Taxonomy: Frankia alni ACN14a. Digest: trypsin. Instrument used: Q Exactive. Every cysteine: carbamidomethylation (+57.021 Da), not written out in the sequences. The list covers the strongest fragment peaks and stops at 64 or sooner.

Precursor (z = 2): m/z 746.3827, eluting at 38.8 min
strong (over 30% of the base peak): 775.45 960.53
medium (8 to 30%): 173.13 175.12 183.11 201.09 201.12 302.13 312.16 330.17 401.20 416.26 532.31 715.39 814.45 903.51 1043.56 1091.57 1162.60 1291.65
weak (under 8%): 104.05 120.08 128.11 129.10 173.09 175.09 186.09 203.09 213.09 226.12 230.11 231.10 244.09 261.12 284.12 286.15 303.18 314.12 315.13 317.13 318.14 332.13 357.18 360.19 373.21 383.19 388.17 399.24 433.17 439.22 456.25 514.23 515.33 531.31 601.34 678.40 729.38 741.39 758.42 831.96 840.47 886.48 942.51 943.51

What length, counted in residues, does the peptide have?
Residues: 13.

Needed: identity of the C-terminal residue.
The residue is arginine (R).

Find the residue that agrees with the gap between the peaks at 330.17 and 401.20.
The residue mass of alanine (A) is 71.04, which matches the gap of 71.03.

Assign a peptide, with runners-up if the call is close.
1. VTEAMGQPYVLQR: 99%

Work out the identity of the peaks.
175.12,y1
303.18,y2
416.26,y3
515.33,y4
678.40,y5
775.45,y6
903.51,y7
960.53,y8
1091.57,y9
1162.60,y10
1291.65,y11
201.12,b2
330.17,b3
401.20,b4
286.15,y2-17
399.24,y3-17
758.42,y6-17
886.48,y7-17
943.51,y8-17
183.11,b2-18
312.16,b3-18
383.19,b4-18
514.23,b5-18
173.13,a2
373.21,a4
173.09,int EA-28
186.09,int GQ
201.09,int EA
203.09,int AM
213.09,int TE-18
226.12,int QP
231.10,int TE
261.12,int PY
284.12,int TEA-18
302.13,int TEA
314.12,int EAM-18
317.13,int MGQ
332.13,int EAM
360.19,int PYV
388.17,int AMGQ
433.17,int TEAM
104.05,imm(M)